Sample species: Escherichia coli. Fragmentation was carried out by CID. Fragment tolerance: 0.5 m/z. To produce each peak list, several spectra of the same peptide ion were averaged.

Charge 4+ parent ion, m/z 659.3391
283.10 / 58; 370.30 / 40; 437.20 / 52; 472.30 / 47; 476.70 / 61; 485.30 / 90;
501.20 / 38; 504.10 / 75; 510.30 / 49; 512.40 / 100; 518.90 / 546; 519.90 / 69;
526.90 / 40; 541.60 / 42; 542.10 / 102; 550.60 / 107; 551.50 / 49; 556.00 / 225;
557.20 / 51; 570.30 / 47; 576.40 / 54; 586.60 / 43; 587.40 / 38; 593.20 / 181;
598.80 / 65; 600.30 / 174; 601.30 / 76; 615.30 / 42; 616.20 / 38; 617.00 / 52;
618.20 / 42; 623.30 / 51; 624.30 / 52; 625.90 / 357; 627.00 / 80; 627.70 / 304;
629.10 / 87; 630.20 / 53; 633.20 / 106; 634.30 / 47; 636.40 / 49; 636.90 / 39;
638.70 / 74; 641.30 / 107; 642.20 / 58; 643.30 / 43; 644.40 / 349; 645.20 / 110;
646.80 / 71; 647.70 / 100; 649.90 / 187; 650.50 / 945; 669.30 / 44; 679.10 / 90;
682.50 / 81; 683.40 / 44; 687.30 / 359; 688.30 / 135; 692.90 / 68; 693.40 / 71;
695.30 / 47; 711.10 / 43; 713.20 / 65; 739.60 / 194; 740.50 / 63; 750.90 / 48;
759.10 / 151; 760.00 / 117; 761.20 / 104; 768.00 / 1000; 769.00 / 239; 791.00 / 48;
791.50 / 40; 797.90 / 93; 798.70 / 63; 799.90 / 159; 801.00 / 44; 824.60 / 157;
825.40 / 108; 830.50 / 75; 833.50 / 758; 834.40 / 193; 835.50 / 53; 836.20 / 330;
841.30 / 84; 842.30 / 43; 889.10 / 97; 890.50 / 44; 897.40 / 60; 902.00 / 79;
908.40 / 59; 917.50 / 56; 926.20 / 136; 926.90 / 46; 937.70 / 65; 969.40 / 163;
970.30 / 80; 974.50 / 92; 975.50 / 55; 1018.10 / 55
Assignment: KPQFVSPGQMGNIVDKFKEGGNEK
Confidence: 0.99
Also possible: none
Modified residues: none
Formula: C116H184N32O36S
Calculated monoisotopic mass: 2633.3272 Da
Protein match: 2-dehydro-3-deoxyphosphooctonate aldolase (kdsA, P0A715)
Position in protein: 139-162
Organism: Escherichia coli
Labelled peaks: 485.30 b9 2+; 501.20 b4; 504.10 y5; 512.40 y14 3+; 518.90 y9 2+; 556.00 y15 3+; 600.30 b5; 601.30 b5 iso1; 625.90 y11 2+; 633.20 y6; 634.30 y6 iso1; 679.10 y19 3+; 682.50 y12 2+; 687.30 b6; 688.30 b6 iso1; 739.60 y13 2+; 768.00 y14 2+; 799.90 b15 2+; 833.50 y15 2+; 836.20 y23 3+; 841.30 b8; 842.30 b8 iso1; 908.40 y8; 926.20 y17 2+; 969.40 b9; 970.30 b9 iso1; 974.50 y18 2+